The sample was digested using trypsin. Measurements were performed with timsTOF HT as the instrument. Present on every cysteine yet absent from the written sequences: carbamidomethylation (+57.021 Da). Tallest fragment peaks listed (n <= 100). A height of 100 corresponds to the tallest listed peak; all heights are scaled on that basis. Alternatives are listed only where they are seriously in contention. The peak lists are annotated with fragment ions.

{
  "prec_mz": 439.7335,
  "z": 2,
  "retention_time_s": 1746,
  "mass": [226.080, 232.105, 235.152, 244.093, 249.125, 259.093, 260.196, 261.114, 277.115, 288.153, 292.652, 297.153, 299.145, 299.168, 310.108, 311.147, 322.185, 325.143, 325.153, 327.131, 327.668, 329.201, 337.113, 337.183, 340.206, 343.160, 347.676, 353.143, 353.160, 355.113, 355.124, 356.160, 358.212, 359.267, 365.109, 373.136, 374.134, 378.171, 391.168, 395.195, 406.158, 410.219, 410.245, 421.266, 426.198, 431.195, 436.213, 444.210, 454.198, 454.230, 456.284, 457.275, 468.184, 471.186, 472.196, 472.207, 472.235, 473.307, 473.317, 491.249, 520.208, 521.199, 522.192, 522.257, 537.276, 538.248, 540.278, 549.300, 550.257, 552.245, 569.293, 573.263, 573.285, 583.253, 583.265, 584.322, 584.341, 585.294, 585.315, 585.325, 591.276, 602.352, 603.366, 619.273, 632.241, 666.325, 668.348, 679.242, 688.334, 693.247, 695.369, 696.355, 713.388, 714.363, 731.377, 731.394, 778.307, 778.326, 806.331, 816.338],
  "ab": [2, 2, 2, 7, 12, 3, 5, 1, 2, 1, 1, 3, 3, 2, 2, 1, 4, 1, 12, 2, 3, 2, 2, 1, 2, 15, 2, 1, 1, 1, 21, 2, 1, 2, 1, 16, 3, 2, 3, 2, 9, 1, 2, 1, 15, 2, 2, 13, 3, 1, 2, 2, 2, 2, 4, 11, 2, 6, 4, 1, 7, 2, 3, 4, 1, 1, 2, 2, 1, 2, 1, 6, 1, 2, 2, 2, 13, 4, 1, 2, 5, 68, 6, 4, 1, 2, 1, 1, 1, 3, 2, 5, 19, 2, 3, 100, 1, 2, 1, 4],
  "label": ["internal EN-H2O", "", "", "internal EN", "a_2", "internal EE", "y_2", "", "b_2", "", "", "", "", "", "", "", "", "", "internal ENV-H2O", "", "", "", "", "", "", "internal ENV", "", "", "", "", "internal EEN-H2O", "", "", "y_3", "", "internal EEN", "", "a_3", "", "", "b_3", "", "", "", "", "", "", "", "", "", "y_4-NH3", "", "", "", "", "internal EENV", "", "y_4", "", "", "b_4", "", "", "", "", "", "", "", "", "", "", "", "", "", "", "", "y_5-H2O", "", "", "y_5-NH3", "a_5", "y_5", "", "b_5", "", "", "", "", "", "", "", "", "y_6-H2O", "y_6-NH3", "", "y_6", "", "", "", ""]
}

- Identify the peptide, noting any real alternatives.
  FEENVLK
Estimated confidence: very high

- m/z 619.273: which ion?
  The peak at m/z 619.273 is the ion b_5, which here means the first 5 residues (FEENV), charge 1+.